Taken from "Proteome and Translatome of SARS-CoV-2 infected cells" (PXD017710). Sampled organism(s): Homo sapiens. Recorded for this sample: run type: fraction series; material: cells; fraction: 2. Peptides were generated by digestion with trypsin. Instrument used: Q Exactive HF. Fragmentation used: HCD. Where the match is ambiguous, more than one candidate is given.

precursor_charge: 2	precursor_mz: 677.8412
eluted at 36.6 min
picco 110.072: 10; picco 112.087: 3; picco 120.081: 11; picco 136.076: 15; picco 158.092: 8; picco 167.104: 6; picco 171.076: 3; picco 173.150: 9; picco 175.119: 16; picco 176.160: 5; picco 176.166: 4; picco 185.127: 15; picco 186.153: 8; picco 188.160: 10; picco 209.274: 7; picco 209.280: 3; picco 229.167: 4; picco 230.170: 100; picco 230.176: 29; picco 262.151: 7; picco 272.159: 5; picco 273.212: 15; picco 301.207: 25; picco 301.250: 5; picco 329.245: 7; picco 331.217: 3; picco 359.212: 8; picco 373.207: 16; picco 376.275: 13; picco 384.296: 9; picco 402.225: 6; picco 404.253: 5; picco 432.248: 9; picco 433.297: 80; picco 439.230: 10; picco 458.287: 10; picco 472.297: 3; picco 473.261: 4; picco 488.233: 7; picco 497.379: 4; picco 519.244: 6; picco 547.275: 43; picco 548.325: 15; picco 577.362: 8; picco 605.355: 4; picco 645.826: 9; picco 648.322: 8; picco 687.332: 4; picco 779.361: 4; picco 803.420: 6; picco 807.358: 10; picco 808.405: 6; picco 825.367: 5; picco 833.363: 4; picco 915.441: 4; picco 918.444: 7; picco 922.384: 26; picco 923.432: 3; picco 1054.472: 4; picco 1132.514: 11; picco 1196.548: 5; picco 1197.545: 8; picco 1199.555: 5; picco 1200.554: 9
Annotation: 376.275 y1 | 433.297 y2 | 548.325 y3 | 808.405 y5 | 923.432 y6 | 1054.472 y7 | 301.207 b1 | 432.248 b2 | 547.275 b3 | 807.358 b5 | 922.384 b6 | 273.212 a1 | 404.253 a2 | 779.361 a5 | 230.170 cleaved tag
Possible peptides:
- [+229.1629]-AMDEMN[+0.9840]GK[+229.1629] (confidence 0.99)
Calculated mass: 1353.6674 Da | Mass error: +0.3 ppm | Bond coverage: 6 of 7 | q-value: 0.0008 | Protein: Heterogeneous nuclear ribonucleoprotein R (HNRNPR, O43390) | Protein positions: 390-397 | Measured neutral mass: 1353.668 Da | Order not shown by the fragments: E4-M5